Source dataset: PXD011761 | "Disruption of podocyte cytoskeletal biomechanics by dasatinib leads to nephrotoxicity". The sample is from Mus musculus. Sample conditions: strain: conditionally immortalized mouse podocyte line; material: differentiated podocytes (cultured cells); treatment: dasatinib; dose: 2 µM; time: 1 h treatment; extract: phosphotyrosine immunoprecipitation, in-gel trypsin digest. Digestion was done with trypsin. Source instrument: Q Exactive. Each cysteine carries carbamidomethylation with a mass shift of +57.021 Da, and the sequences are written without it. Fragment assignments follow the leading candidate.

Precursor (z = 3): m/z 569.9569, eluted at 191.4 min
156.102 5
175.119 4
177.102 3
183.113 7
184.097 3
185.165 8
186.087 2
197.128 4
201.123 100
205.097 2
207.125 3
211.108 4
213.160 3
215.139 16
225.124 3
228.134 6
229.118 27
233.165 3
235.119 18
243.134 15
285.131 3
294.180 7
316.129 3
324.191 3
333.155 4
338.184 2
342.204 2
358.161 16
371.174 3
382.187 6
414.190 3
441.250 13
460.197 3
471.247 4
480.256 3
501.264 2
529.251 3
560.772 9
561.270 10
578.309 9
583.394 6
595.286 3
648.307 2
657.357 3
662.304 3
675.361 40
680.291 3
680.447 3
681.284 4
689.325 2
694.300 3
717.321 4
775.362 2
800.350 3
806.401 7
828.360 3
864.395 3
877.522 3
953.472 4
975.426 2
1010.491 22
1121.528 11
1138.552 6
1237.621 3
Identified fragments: 177.10 (int GF-CO); 185.17 (int LV-CO); 186.09 (int QG); 201.12 (a2); 205.10 (int GF); 207.13 (int PH-CO); 211.11 (b2-H2O); 213.16 (int LV); 215.14 (int LE-CO); 225.12 (int LE-H2O); 228.13 (int VQ); 229.12 (b2); 235.12 (int PH); 243.13 (int LE); 294.18 (y2); 324.19 (int ELV-H2O); 333.16 (int QGF); 338.18 (y5^2+); 342.20 (int ELV); 358.16 (b3); 382.19 (int PHF); 441.25 (y3); 471.25 (b4); 561.27 (y9-NH3^2+); 578.31 (y4); 675.36 (y5); 806.40 (y6); 953.47 (y7); 1010.49 (y8); 1121.53 (y9-NH3); 1138.55 (y9); 1237.62 (y10)
Call: DLELVQGFMPHFFK
Chance of being right: 99%
Modifications: none | Theoretical neutral mass: 1706.8490 Da | Matched intensity: 77% | Bonds covered: 11 of 13 | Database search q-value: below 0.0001 | Taxon: Mus musculus | Residues whose order the peaks leave open: D1-L2, F13-K14